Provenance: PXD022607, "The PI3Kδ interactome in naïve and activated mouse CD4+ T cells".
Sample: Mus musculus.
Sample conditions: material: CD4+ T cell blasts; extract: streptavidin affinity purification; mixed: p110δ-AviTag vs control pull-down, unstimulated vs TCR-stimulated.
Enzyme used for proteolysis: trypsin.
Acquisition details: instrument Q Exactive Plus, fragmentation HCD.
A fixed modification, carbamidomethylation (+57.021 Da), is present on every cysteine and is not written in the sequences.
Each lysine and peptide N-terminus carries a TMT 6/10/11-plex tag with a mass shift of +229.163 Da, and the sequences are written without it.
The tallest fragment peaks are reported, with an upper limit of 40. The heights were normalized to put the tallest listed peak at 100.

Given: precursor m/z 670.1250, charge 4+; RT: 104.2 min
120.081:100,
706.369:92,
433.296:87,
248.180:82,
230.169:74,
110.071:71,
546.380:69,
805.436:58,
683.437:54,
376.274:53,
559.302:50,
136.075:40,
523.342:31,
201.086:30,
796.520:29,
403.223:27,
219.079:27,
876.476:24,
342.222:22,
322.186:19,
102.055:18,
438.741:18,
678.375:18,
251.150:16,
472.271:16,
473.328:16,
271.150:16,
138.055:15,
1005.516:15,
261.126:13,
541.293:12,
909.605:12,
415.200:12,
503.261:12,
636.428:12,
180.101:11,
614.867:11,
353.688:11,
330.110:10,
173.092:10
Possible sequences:
  QNSFVAEAM(+15.99)LLM(+15.99)ATILHLGK	near certain, 99%
Molecular formula: C114[13C]8H203N27[15N]2O33S2; Monoisotopic mass: 2676.4749 Da; Backbone bonds with an ion: 13 of 19; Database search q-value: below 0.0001; Species: Mus musculus; Observed mass: 2676.471 Da; Residues whose order the peaks leave open: Q1-N2, A8-L11, M12-T14
Fragment assignments: 102.055 is immonium E, 110.071 is immonium H, 120.081 is immonium F, 173.092 is AT internal, 201.086 is AE internal, 219.079 is AM(+15.99) internal, 230.169 is intact tag, 251.150 is LH internal, 261.126 is M(+15.99)L internal, 342.222 is y4^2, 376.274 is y1, 433.296 is y2, 472.271 is b2, 541.293 is b3-H2O, 546.380 is y3, 559.302 is b3, 614.867 is y9^2, 678.375 is a4, 683.437 is y4, 706.369 is b4, 796.520 is y5, 805.436 is b5, 876.476 is b6, 909.605 is y6, 1005.516 is b7